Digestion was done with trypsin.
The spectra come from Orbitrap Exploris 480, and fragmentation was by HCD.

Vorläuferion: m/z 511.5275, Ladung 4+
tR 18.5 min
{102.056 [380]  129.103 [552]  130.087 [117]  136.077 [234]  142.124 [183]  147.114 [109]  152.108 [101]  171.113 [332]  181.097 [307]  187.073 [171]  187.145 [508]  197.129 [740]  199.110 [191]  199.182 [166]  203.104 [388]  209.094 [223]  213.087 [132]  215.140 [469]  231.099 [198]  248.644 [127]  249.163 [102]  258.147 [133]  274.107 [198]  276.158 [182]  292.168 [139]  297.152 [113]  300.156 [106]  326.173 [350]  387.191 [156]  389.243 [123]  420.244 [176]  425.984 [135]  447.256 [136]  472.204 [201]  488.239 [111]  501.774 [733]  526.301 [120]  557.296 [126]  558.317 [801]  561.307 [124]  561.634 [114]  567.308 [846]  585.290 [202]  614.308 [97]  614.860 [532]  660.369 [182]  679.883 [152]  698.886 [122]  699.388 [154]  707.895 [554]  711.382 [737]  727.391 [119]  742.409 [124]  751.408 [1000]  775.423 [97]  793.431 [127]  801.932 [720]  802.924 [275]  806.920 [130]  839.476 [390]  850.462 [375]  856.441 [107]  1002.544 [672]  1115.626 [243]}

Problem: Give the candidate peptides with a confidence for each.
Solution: LTEPTSGEIIYKGQHLEK (prob. 0.99)

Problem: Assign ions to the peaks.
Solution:
* 147.11 = y1 +K
* 276.16 = y2 +E
* 389.24 = y3 +L
* 526.30 = y4 +H
* 711.38 = y6 +GQ
* 839.48 = y7 +K
* 420.24 = y7^2+
* 1002.54 = y8 +Y
* 501.77 = y8^2+
* 1115.63 = y9 +I
* 558.32 = y9^2+
* 614.86 = y10^2+ +I
* 707.90 = y12^2+ +GE
* 751.41 = y13^2+ +S
* 801.93 = y14^2+ +T
* 850.46 = y15^2+ +P
* 567.31 = y15^3+
* 215.14 = b2 +LT
* 129.10 = y1-H2O
* 130.09 = y1-NH3
* 258.15 = y2-H2O
* 698.89 = y12-H2O^2+
* 699.39 = y12-NH3^2+
* 742.41 = y13-H2O^2+
* 197.13 = b2-H2O
* 326.17 = b3-H2O
* 187.15 = a2
* 171.11 = internal PT-CO
* 181.10 = internal PT-H2O
* 187.07 = internal GE
* 199.11 = internal PT
* 203.10 = internal TE-CO
* 213.09 = internal TE-H2O
* 231.10 = internal TE
* 274.11 = internal SGE
* 292.17 = internal YK
* 300.16 = internal GEI
* 387.19 = internal SGEI
* 472.20 = internal PTSGE
* 585.29 = internal PTSGEI
* 102.06 = immonium E
* 136.08 = immonium Y

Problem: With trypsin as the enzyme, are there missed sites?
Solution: Cleavage did not occur after K12; the total is 1.

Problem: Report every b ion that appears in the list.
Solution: b2.

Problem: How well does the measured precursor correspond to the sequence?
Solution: Compared with the calculated m/z (511.5244), the error amounts to +6.1 ppm.

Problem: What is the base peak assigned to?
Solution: m/z: 751.408 | Ion: y13^2+ | Description: the last 13 residues (SGEIIYKGQHLEK), charge 2+